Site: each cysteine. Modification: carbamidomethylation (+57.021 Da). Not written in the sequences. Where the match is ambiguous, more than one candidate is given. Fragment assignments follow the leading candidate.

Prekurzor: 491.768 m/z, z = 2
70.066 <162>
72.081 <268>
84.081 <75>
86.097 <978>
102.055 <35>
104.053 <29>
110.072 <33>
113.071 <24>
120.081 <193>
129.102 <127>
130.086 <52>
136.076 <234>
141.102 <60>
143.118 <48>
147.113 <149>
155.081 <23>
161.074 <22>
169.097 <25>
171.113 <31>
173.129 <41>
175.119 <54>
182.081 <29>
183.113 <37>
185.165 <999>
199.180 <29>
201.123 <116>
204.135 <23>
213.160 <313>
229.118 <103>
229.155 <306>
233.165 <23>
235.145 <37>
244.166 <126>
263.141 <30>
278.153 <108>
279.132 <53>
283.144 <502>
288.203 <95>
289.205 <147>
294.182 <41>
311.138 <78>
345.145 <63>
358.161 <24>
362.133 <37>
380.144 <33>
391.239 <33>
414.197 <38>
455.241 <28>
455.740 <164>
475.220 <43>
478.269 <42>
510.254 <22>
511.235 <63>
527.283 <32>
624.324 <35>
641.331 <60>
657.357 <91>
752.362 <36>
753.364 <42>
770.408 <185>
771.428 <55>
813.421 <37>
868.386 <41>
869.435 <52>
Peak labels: immonium V (72.081) | immonium K-NH3 (84.081) | immonium L/I (86.097) | immonium E (102.055) | immonium M (104.053) | y1-H2O (129.102) | y1-NH3 (130.086) | immonium Y (136.076) | y1 (147.113) | SI-CO internal (173.129) | SI-H2O internal (183.113) | a2 (185.165) | SI internal (201.123) | b2 (213.160) | VE internal (229.118) | y2 (278.153) | EYS-H2O internal (362.133) | EYS internal (380.144) | y3 (391.239) | y4 (478.269) | y5 (641.331) | y6-H2O (752.362) | y7 (869.435)
Rank 1: LVEYSIMK, 0.99
Modified residues: none | Chemical formula: C45H75N9O13S | Precursor neutral mass: 981.521 Da | Stretches of unproven order: none

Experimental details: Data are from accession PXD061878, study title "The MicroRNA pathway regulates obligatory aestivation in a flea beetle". Sample origin: Psylliodes chrysocephalus. Recorded for this sample: material: whole body, adult females (pool of 4). Digestion was done with trypsin. The instrument in this experiment was Q Exactive; ions were fragmented by HCD.